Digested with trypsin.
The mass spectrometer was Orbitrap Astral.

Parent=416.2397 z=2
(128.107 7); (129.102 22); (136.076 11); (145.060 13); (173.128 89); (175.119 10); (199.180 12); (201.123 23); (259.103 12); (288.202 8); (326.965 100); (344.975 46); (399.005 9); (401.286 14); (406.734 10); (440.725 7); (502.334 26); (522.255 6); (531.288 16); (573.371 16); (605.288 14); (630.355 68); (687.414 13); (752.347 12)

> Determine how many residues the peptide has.
8 residues long.

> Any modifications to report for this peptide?
None to report.

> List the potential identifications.
- SGNATILR - 0.99

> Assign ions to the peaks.
| m/z | ion |
|---|---|
| 175.12 | y1 |
| 288.20 | y2 |
| 401.29 | y3 |
| 502.33 | y4 |
| 573.37 | y5 |
| 687.41 | y6 |
| 145.06 | b2 |
| 259.10 | b3 |

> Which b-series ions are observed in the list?
b2 and b3.

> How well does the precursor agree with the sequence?
Since the calculated m/z is 416.2378, the error works out to +4.6 ppm.